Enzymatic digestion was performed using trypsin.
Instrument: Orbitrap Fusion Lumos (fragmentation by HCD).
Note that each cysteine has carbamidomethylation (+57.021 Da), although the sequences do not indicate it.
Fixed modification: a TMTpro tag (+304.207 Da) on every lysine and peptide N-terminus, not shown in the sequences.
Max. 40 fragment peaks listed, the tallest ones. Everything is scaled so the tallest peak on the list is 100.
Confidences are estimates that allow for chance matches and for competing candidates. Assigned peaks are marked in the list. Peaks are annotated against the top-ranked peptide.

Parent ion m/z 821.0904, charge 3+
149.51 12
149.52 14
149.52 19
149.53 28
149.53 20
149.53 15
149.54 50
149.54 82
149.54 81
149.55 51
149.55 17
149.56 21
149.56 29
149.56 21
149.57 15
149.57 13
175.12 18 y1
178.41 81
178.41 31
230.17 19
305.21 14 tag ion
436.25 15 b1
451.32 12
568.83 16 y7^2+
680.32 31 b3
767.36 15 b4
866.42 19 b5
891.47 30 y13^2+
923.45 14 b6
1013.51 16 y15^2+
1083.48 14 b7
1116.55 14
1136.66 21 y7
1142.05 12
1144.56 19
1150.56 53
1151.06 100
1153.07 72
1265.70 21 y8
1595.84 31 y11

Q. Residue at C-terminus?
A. Arginine, i.e. R.

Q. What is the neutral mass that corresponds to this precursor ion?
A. 2460.249 Da. Working: subtract the proton mass 1.00728 from the m/z, then multiply by 3.

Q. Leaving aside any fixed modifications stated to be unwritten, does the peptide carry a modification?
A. None.

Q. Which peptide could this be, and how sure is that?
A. MEDSVGCLETAEEVKR, probability 99%

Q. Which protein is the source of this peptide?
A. Myosin-9 (MYH9, P35579), residues 1373 to 1388.

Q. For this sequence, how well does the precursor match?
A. Calc. m/z 821.0901, error +0.3 ppm.